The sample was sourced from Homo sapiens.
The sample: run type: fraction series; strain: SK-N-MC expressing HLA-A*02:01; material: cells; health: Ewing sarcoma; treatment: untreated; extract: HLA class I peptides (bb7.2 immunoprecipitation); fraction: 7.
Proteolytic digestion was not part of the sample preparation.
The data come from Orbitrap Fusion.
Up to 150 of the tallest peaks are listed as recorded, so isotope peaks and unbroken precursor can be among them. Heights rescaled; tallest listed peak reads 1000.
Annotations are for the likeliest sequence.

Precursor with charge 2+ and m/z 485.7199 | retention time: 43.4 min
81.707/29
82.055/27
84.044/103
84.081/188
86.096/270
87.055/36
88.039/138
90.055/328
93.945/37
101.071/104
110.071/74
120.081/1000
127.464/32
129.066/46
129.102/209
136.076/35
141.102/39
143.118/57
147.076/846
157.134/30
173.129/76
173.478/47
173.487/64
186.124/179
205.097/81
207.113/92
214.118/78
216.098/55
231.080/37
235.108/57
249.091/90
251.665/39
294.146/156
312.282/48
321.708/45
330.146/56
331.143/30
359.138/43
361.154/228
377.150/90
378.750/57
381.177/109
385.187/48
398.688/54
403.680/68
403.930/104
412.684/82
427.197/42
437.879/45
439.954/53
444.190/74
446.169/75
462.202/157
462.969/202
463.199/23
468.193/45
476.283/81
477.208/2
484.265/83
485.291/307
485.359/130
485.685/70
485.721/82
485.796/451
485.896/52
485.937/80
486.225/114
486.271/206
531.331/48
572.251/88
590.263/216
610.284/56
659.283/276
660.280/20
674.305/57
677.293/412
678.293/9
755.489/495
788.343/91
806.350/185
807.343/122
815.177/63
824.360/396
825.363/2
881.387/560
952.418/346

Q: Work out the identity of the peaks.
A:
90.055	y1+
147.076	y2+
294.146	y3+
381.177	y4+
610.284	y6+
214.118	b2+
361.154	b3+
462.202	b4+
590.263	b5+
677.293	b6+
824.360	b7+
881.387	b8+
129.066	y2-H2O+
444.190	b4-H2O+
572.251	b5-H2O+
659.283	b6-H2O+
806.350	b7-H2O+
87.055	a1+
186.124	a2+
477.208	parent-NH3++
485.721	parent++
205.097	int(FG)
207.113	int(SF-CO)
216.098	int(QS)
231.080	int(M[+15.9949]T-H2O)
235.108	int(SF)
249.091	int(M[+15.9949]T)
359.138	int(M[+15.9949]TQ-H2O)
377.150	int(M[+15.9949]TQ)
84.044	Imm-Q-NH3
101.071	Imm-Q
120.081	Imm-F
678.293	b6+ isotope
825.363	b7+ isotope

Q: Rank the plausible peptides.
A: NVM[+15.9949]TQSFGA
ID confidence: 99%